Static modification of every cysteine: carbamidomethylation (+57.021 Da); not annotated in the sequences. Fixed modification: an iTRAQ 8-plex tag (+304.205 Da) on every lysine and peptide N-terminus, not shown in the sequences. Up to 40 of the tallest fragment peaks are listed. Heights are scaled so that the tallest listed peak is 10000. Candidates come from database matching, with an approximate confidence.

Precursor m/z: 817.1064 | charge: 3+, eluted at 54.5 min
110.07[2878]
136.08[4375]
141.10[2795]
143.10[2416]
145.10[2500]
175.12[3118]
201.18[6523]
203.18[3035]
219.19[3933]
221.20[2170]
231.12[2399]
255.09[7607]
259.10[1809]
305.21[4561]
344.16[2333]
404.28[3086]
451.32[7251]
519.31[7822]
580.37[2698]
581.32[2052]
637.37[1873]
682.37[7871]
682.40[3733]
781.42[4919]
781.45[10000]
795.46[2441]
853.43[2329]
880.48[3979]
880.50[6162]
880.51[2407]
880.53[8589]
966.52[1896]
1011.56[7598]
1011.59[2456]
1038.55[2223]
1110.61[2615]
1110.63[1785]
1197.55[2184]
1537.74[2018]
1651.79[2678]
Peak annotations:
  136.08 imm. Y
  305.21 cleaved tag
  344.16 int(QSQ)
  404.28 b1
  451.32 y1
  519.31 b2
  580.37 y2
  682.37 b3
  781.45 b4
  795.46 y4
  880.51 b5
  1011.56 b6
  1038.55 y6
  1110.61 b7
Rank 1: VDYVVMVMGLDQSQEK
Probability: 99%
Formula: C93[13C]14H177N25[15N]2O33S2; Calculated monoisotopic mass: 2448.2854 Da; Backbone bonds with an ion: 11 of 15; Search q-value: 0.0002

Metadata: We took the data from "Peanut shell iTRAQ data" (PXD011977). The sample originates from Arachis hypogaea. Experimental condition: run type: fraction series; material: shell; extract: high-pH reversed-phase peptide fraction; itraq channels: mixed treatment conditions. Enzyme used for proteolysis: trypsin. The data come from TripleTOF 5600.